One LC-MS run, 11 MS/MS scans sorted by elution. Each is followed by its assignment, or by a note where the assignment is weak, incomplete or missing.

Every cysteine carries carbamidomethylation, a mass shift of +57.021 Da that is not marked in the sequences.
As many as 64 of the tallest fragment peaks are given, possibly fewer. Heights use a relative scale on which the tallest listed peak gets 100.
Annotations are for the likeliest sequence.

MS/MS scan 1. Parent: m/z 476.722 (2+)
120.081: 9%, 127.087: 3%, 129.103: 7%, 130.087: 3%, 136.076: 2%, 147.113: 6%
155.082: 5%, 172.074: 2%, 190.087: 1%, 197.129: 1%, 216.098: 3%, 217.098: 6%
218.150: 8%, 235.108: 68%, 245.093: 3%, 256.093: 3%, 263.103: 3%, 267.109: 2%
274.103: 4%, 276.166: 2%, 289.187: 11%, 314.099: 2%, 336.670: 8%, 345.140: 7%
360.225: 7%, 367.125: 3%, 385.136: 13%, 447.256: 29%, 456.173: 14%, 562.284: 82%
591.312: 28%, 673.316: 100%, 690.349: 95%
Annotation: 673.32 -> y7-NH3 | 690.35 -> y7 | 562.28 -> y6 | 235.11 -> a2 | 447.26 -> y5 | 289.19 -> y3 | 120.08 -> imm(F) | 336.67 -> y7-H2O^2 | 218.15 -> y2 | 345.14 -> internal-DSAA | 360.23 -> y4 | 129.10 -> y1-H2O | 147.11 -> y1 | 274.10 -> internal-DSA | 263.10 -> b2 | 245.09 -> b2-H2O | 130.09 -> y1-NH3 | 256.09 -> internal-DSA-H2O
Proposed peptides:
* DFQDSAAAK (0.99)
Chemical formula: C40H61N11O16

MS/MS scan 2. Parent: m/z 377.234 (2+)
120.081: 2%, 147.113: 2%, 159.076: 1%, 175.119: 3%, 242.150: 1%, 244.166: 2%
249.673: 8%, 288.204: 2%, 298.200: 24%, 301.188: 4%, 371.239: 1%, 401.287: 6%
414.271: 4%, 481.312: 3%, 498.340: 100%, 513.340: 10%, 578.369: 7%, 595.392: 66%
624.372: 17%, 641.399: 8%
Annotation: 498.34 -> y4 | 595.39 -> y5 | 298.20 -> y5^2 | 249.67 -> y4^2 | 578.37 -> y5-NH3 | 401.29 -> y3 | 481.31 -> y4-NH3 | 175.12 -> y1 | 288.20 -> y2 | 159.08 -> b2
Proposed peptides:
* ASPPLLR (0.99)
Chemical formula: C34H60N10O9

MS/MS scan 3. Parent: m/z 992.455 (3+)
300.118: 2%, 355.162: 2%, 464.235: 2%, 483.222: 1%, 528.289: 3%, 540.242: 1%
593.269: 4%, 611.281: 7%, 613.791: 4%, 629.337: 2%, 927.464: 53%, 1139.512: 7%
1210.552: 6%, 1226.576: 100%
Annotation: 1226.58 -> y13 | 927.46 -> y10 | 611.28 -> b8 | 1210.55 -> b14 | 613.79 -> y13^2 | 593.27 -> b8-H2O | 528.29 -> y6 | 464.24 -> y10^2 | 300.12 -> internal-GEP[Oxidation] | 355.16 -> internal-P[Oxidation]P[Oxidation]GA | 629.34 -> y7 | 483.22 -> b6 | 540.24 -> b7
Proposed peptides:
* GP[Oxidation]P[Oxidation]GAAGAP[Oxidation]GPQGFQGPAGEP[Oxidation]GEP[Oxidation]GQTGPAGAR (0.35)
* something unlisted (0.65)

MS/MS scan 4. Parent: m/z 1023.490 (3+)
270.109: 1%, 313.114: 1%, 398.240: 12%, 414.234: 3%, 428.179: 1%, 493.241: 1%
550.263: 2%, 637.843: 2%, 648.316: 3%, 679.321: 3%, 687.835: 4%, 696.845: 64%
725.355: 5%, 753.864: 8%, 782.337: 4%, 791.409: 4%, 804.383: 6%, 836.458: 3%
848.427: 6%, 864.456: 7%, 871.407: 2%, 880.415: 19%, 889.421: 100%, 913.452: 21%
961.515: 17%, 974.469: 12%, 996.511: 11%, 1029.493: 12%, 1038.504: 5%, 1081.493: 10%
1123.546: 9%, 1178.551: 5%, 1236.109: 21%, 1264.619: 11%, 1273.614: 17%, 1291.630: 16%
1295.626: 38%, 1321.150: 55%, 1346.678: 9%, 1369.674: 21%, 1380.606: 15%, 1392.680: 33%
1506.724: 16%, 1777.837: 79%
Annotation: 889.42 -> y19^2 | 1777.84 -> y19 | 696.85 -> y14^2 | 1321.15 -> y28^2 | 1295.63 -> y13 | 1392.68 -> y14 | 1236.11 -> y26^2 | 1369.67 -> y29^2 | 880.42 -> y19-H2O^2 | 1273.61 -> b14-H2O | 1506.72 -> y16 | 1291.63 -> b14 | 1029.49 -> y22-H2O^2 | 974.47 -> y21^2 | 398.24 -> y4 | 996.51 -> y10 | 1264.62 -> y27^2 | 1123.55 -> y24^2 | 753.86 -> y16^2 | 864.46 -> y9-H2O | 804.38 -> y17^2 | 725.36 -> y15^2 | 1178.55 -> b13 | 1038.50 -> y22^2 | 687.84 -> y14-H2O^2 | 648.32 -> y13^2 | 550.26 -> internal-PP[Oxidation]GPQG | 493.24 -> internal-PP[Oxidation]GPQ | 428.18 -> b5 | 313.11 -> b4-H2O
Proposed peptides:
* GDTGPP[Oxidation]GPQGLQGLP[Oxidation]GTGGPP[Oxidation]GENGKP[Oxidation]GEPGPK (0.60)
* GDTGPP[Oxidation]GPQGLQGLP[Oxidation]GTGGPP[Oxidation]GENGKPGEP[Oxidation]GPK (0.15)
* something unlisted (0.25)
Same sequence; the site is what is uncertain.

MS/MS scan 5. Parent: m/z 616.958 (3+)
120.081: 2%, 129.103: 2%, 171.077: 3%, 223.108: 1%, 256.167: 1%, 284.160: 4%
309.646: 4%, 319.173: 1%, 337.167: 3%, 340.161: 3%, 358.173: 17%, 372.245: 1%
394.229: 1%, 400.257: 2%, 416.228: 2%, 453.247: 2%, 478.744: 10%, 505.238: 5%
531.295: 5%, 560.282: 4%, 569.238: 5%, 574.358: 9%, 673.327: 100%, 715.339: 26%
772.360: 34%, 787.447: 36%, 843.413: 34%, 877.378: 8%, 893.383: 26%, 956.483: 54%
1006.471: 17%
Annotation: 956.48 -> y10 | 772.36 -> y8 | 893.38 -> b10 | 715.34 -> y7 | 1006.47 -> b11 | 358.17 -> y7^2 | 478.74 -> y10^2 | 505.24 -> y5 | 569.24 -> b6 | 284.16 -> internal-P[Oxidation]GL | 309.65 -> y6^2 | 171.08 -> b2 | 319.17 -> y3
Proposed peptides:
* GP[Oxidation]P[Oxidation]GPMGPP[Oxidation]GLAGPP[Oxidation]GESGR (0.25)
* something unlisted (0.75)

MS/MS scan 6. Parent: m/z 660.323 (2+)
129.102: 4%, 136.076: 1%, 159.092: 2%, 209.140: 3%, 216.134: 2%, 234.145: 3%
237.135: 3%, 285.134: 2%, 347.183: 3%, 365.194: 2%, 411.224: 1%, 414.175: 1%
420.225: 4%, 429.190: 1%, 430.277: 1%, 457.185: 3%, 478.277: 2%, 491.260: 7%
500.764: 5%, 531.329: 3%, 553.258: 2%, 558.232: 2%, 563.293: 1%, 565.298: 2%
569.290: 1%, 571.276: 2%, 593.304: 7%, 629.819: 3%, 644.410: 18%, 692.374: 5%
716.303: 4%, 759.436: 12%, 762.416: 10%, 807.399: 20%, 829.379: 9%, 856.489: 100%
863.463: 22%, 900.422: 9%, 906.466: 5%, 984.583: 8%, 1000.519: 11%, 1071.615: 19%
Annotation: 863.46 -> y8 | 1000.52 -> y9 | 762.42 -> y7 | 900.42 -> b8 | 829.38 -> b7 | 491.26 -> y4 | 500.76 -> y9^2 | 420.23 -> y3 | 716.30 -> b6 | 129.10 -> y1-H2O | 457.19 -> b3 | 234.15 -> y2 | 216.13 -> y2-H2O | 558.23 -> b4 | 565.30 -> y10-H2O^2 | 159.09 -> imm(W) | 429.19 -> a3
Proposed peptides:
* [Carbamyl]-EFHTTGLAWSK (0.85)
* something unlisted (0.15)
Chemical formula: C60H86N16O18

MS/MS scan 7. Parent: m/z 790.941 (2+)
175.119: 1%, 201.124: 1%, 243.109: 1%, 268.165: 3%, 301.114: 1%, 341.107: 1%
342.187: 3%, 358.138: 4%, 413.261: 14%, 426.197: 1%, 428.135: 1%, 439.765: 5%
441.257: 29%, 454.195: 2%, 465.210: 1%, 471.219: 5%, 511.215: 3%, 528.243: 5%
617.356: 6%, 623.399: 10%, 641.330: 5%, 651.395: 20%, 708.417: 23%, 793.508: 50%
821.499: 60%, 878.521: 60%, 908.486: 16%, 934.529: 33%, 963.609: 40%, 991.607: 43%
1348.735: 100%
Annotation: 1348.74 -> b15 | 878.52 -> b10 | 821.50 -> b9 | 793.51 -> a9 | 991.61 -> b11 | 963.61 -> a11 | 441.26 -> b5 | 708.42 -> b8 | 651.40 -> b7 | 413.26 -> a5 | 623.40 -> a7 | 617.36 -> b14^2 | 439.77 -> b10^2 | 358.14 -> internal-GNAD | 268.17 -> internal-AVP | 342.19 -> b4 | 301.11 -> internal-NAD | 243.11 -> internal-GNA
Proposed peptides:
* RGGAVPIGIGIGNADIT (0.99)
Chemical formula: C68H117N21O22

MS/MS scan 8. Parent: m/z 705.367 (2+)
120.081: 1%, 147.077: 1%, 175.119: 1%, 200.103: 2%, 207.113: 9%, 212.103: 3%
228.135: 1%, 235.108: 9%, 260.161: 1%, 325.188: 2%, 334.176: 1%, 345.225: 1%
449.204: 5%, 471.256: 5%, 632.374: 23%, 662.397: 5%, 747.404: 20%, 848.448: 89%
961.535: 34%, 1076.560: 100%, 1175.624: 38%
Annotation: 1076.56 -> y10 | 848.45 -> y8 | 1175.62 -> y11 | 961.54 -> y9 | 632.37 -> y6 | 747.40 -> y7 | 207.11 -> a2 | 235.11 -> b2 | 449.20 -> b4 | 345.23 -> y3 | 334.18 -> b3 | 175.12 -> y1 | 120.08 -> imm(F)
Proposed peptides:
* SFVDITDSSIGLR (0.99)
Chemical formula: C61H100N16O22

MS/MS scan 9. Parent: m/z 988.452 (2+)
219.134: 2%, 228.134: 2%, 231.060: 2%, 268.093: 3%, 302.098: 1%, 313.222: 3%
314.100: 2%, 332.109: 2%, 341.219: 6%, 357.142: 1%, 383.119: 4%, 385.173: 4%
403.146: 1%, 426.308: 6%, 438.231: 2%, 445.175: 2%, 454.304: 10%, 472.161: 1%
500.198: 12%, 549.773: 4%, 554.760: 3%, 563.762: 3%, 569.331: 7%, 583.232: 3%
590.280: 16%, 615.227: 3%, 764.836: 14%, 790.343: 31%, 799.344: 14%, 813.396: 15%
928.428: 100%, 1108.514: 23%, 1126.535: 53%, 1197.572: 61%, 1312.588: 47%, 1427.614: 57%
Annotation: 928.43 -> b9 | 1197.57 -> b12 | 1427.61 -> b14 | 1126.54 -> b11 | 1312.59 -> b13 | 1108.51 -> b11-H2O | 813.40 -> b8 | 500.20 -> internal-PTADD | 454.30 -> b5 | 569.33 -> b6 | 426.31 -> a5 | 341.22 -> b4 | 385.17 -> internal-DPTA | 313.22 -> a4 | 219.13 -> y2 | 332.11 -> internal-DDT | 314.10 -> internal-DDT-H2O | 228.13 -> internal-GLG | 231.06 -> internal-DD | 403.15 -> internal-TADD | 302.10 -> internal-ADD
Proposed peptides:
* LGLGIDEDDPTADDTSAAVT (0.99)
Chemical formula: C81H130N20O37

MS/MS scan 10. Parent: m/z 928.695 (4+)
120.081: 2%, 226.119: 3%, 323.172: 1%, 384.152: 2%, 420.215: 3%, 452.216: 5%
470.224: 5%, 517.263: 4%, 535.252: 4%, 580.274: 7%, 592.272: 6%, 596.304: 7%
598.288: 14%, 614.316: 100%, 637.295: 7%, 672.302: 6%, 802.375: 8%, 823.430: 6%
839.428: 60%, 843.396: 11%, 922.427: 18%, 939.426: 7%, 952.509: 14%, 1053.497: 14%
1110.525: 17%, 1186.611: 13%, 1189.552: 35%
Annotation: 614.32 -> y5 | 839.43 -> y7 | 1189.55 -> b14 | 922.43 -> b11 | 598.29 -> b7 | 952.51 -> y8 | 1186.61 -> y10 | 596.30 -> y5-H2O | 637.30 -> b8-H2O | 580.27 -> b7-H2O | 452.22 -> internal-P[Oxidation]GPPS | 517.26 -> y4 | 535.25 -> internal-P[Oxidation]PGP[Oxidation]PG | 420.22 -> y7^2 | 226.12 -> internal-PQ | 120.08 -> imm(F) | 384.15 -> b5-H2O | 323.17 -> internal-PQP
Proposed peptides:
* TGDAGPVGP[Oxidation]PGP[Oxidation]PGPPGPP[Oxidation]GPPSAGFDFSFLPQPP[Oxidation]QEK (0.10)
* TGDAGPVGPP[Oxidation]GP[Oxidation]PGP[Oxidation]PGPPGPPSAGFDFSFLPQPP[Oxidation]QEK (0.10)
* TGDAGPVGP[Oxidation]PGPP[Oxidation]GP[Oxidation]PGPPGPPSAGFDFSFLPQPP[Oxidation]QEK (0.10)
* TGDAGPVGP[Oxidation]PGP[Oxidation]PGPP[Oxidation]GPPGPPSAGFDFSFLPQPP[Oxidation]QEK (0.10)
* something unlisted (0.60)
Same sequence; the site is what is uncertain.

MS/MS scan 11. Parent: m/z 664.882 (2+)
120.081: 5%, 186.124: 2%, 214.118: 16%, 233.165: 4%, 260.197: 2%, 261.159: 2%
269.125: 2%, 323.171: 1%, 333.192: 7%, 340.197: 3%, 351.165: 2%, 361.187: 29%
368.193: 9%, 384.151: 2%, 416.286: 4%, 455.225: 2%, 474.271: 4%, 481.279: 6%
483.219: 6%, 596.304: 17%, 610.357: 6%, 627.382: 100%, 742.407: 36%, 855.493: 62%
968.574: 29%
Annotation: 627.38 -> y6 | 855.49 -> y8 | 742.41 -> y7 | 361.19 -> b3 | 968.57 -> y9 | 214.12 -> b2 | 368.19 -> internal-PNGV | 333.19 -> a3 | 610.36 -> y6-NH3 | 481.28 -> internal-PNGVI | 120.08 -> imm(F) | 416.29 -> y4 | 474.27 -> b4 | 233.17 -> internal-LF-CO | 384.15 -> internal-DPNG | 269.13 -> internal-PNG | 186.12 -> a2 | 260.20 -> y2 | 261.16 -> internal-LF
Proposed peptides:
* [Carbamyl]-GLFIIDPNGVIK (0.85)
* something unlisted (0.15)
Chemical formula: C62H101N15O17

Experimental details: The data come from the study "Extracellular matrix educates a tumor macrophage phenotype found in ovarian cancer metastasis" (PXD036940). Taxonomy: Homo sapiens. Sample details: clinical group: ovarian cancer metastasis; extract: ECM enrichment, urea solubilization, trypsin digest. The digesting enzyme was trypsin. Spectrometer: Q Exactive.